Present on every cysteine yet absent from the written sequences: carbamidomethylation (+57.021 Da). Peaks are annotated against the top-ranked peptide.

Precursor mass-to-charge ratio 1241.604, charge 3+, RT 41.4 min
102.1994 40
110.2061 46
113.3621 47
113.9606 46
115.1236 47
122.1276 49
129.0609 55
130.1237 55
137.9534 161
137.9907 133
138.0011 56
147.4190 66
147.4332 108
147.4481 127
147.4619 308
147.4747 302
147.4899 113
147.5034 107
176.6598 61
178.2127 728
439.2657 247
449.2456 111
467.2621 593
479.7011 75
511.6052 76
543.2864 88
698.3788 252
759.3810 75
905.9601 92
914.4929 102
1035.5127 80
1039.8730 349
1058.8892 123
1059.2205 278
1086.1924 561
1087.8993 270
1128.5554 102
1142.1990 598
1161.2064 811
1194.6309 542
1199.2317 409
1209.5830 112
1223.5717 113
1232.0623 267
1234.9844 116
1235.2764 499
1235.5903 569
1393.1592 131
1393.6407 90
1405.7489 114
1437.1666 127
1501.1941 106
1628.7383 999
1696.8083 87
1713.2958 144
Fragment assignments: 759.3810 (y6+) | 543.2864 (y10++) | 698.3788 (y14++) | 905.9601 (y18++) | 1393.1592 (y26++) | 1501.1941 (y28++) | 1628.7383 (y31++) | 1161.2064 (y34+++) | 129.0609 (b2+) | 467.2621 (b6+) | 1035.5127 (b12+) | 1696.8083 (b17+) | 449.2456 (b6-H2O+) | 439.2657 (a6+) | 1235.5903 (precursor-H2O+++) | 1393.6407 (y26++ isotope)
Best match: AGLGPAPGTESPQAEFWTDGQTEPAAAGLGVETERPK (90%)
Modifications: none; Chemical formula: C162H248N44O57; Calculated monoisotopic mass: 3721.7860 Da; Share of listed intensity explained: 37%; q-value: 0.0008; Measured neutral mass: 3721.790 Da; Stretches of unproven order: A1-G2, G4-A6, P7-T9, E10-S11, Q13-W17, T18-D19, G20-E23, P24-A27, G28-V31, E32-K37

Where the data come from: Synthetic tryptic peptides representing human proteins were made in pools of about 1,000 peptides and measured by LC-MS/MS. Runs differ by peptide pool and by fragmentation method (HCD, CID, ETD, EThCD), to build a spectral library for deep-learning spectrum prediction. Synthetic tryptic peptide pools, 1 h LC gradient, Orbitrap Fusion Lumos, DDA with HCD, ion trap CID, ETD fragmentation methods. Recorded for this sample: run type: standard; material: synthetic tryptic peptide pool. How were the ions fragmented? By HCD. The sample consists of synthetic peptides.